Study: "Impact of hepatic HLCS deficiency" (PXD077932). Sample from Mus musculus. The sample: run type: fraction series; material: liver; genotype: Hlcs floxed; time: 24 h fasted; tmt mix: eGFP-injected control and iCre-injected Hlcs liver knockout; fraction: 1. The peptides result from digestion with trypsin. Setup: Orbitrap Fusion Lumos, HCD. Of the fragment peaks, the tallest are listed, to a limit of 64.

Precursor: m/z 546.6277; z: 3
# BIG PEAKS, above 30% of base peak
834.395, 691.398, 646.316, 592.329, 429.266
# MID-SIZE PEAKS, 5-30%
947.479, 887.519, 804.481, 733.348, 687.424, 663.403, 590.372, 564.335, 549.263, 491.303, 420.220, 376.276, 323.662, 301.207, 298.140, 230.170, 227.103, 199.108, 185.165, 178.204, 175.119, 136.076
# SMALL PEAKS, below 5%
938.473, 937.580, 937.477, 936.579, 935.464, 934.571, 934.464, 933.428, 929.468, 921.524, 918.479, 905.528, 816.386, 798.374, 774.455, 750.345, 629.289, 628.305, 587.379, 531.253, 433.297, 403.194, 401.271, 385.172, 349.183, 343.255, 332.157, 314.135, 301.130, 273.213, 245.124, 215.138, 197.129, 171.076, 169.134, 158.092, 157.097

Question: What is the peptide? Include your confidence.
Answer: [TMT6plex]-AQYVLTSPEASSR (prob. 0.99)

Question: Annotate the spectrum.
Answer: 136.08 [immonium Y], 158.09 [y1-17], 175.12 [y1], 197.13 [int(LT-18)], 199.11 [int(PE-28)], 215.14 [int(LT)], 227.10 [int(PE)], 230.17 [intact tag], 245.12 [y2-17], 273.21 [a1], 298.14 [int(PEA)], 301.21 [b1], 314.14 [int(SPE)], 323.66 [y6(2+)], 332.16 [y3-17], 349.18 [y3], 385.17 [int(SPEA)], 401.27 [a2], 403.19 [y4-17], 420.22 [y4], 429.27 [b2], 531.25 [y5-18], 549.26 [y5], 564.34 [a3], 592.33 [b3], 628.31 [y6-18], 629.29 [y6-17], 646.32 [y6], 663.40 [a4], 691.40 [b4], 733.35 [y7], 804.48 [b5], 816.39 [y8-18], 834.40 [y8], 887.52 [b6-18], 905.53 [b6], 929.47 [y9-18], 947.48 [y9]

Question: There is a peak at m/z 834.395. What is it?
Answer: The ion at m/z 834.395 is y8, corresponding to the last 8 residues (TSPEASSR), charge 1+.